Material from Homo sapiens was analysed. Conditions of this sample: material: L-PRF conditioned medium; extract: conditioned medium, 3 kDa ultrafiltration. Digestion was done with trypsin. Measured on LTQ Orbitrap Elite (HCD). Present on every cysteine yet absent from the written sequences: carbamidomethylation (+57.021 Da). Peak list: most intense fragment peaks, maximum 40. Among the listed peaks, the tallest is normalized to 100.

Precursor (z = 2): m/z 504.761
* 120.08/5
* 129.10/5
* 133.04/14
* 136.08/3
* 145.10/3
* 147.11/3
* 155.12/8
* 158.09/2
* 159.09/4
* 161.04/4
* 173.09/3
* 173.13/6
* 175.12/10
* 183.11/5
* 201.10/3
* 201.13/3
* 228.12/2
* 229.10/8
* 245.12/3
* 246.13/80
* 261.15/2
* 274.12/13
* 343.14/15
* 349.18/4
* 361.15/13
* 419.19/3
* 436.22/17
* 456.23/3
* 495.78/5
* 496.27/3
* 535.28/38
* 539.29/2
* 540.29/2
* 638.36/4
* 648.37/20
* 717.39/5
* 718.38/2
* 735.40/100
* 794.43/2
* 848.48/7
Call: CLSIVSSSR
Probability correct: 99%
Chemical formula: C40H73N13O15S
Monoisotopic mass: 1007.5070 Da
Explained intensity: 80%
Bonds covered: 7 of 8
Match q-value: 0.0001
Source protein: Complement C1q subcomponent subunit A (C1QA, P02745)
Position in protein: 172-180
Measured neutral mass: 1007.507 Da
What each peak is:
133.04  a1
158.09  y1-NH3
175.12  y1
245.12  y2-NH3
246.13  a2
274.12  b2
343.14  b3-H2O
349.18  y3
361.15  b3
419.19  y4-NH3
436.22  y4
456.23  b4-H2O
535.28  y5
648.37  y6
717.39  y7-H2O
735.40  y7
848.48  y8